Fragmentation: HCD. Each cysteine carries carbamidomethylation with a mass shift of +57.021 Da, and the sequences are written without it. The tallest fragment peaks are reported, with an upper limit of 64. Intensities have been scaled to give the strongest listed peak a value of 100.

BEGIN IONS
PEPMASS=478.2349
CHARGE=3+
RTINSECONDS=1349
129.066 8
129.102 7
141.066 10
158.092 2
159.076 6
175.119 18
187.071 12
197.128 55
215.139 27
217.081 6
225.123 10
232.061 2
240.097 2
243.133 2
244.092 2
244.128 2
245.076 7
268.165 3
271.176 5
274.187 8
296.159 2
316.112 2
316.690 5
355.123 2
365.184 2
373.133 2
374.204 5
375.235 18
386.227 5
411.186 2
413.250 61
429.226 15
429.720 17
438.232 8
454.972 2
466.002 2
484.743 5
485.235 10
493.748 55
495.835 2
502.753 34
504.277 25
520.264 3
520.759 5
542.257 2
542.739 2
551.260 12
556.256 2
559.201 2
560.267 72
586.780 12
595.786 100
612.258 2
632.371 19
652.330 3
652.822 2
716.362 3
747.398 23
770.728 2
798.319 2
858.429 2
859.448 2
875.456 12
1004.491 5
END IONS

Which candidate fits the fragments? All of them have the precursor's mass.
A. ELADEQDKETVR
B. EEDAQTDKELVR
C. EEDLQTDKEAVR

A.

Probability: 99%
Annotation:
158.092: y1-NH3
159.076: int AD-CO
175.119: y1
187.071: int AD
215.139: a2
217.081: int DE-CO
225.123: b2-H2O
243.133: b2
244.092: int QD
244.128: y4-NH3++
245.076: int DE
274.187: y2
296.159: b3-H2O
316.112: int ADE
316.690: y5++
355.123: int DEQ-H2O
373.133: int DEQ
374.204: y6++
375.235: y3
411.186: b4-H2O
429.226: y7-H2O++
429.720: y7-NH3++
438.232: y7++
493.748: y8-H2O++
502.753: y8++
504.277: y4
551.260: y9-H2O++
560.267: y9++
586.780: y10-H2O++
595.786: y10++
632.371: y5
652.330: y11++
747.398: y6
858.429: y7-NH3
875.456: y7
1004.491: y8